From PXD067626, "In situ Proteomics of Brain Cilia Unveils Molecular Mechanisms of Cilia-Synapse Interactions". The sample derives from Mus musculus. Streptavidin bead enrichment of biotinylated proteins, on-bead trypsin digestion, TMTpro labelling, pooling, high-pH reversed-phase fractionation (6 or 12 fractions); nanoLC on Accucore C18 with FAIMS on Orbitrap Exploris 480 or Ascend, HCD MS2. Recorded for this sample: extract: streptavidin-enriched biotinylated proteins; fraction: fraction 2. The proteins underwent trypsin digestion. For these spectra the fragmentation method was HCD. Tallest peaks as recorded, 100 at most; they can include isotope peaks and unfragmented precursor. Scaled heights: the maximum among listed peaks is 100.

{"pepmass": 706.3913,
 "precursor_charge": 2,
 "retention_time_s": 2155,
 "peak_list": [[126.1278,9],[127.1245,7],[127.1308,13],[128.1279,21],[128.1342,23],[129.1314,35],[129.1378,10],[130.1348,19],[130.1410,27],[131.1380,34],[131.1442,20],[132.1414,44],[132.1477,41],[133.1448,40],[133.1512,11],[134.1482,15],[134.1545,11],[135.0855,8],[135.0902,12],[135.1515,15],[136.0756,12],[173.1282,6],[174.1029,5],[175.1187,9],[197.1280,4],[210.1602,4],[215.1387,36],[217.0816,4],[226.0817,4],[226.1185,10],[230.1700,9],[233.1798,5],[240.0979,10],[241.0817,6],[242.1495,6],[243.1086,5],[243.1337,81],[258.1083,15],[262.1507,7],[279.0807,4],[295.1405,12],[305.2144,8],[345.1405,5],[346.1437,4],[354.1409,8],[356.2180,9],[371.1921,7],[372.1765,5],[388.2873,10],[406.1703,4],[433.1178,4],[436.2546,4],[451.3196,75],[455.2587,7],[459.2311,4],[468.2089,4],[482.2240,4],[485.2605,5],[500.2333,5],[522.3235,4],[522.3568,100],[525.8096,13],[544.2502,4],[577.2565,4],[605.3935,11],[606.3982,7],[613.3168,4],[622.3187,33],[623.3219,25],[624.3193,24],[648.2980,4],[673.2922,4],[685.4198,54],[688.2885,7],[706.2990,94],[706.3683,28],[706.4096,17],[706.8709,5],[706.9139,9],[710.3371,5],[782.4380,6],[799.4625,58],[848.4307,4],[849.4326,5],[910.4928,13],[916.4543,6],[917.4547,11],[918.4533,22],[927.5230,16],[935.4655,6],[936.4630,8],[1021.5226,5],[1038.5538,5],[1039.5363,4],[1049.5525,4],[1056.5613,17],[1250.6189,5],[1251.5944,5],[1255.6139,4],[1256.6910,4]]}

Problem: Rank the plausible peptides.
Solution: IEIEQNYAK[+304.2071]
Probability: 99%
Alternative assignments: nothing close

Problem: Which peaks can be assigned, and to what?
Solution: 126.1278 reporter, 127.1245 reporter, 127.1308 reporter, 128.1279 reporter, 128.1342 reporter, 129.1314 reporter, 129.1378 reporter, 130.1348 reporter, 130.1410 reporter, 131.1380 reporter, 131.1442 reporter, 132.1414 reporter, 132.1477 reporter, 133.1448 reporter, 133.1512 reporter, 134.1482 reporter, 134.1545 reporter, 135.1515 reporter, 136.0756 imm(Y), 215.1387 a2, 240.0979 int EQ-H2O, 243.1086 int QN, 243.1337 b2, 258.1083 int EQ, 305.2144 intact tag, 356.2180 b3, 371.1921 int IEQ, 372.1765 int EIE, 406.1703 int QNY, 451.3196 y1, 485.2605 b4, 500.2333 int EIEQ, 522.3568 y2, 613.3168 b5, 685.4198 y3, 710.3371 b6-NH3, 782.4380 y4-NH3, 799.4625 y4, 910.4928 y5-NH3, 927.5230 y5, 1038.5538 y6-H2O, 1039.5363 y6-NH3, 1056.5613 y6

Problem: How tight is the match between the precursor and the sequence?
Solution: The expected m/z is 706.3912, making the error +0.1 ppm.

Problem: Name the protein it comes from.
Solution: Formin-binding protein 1-like (Fnbp1l, Q8K012), residues 36 to 44.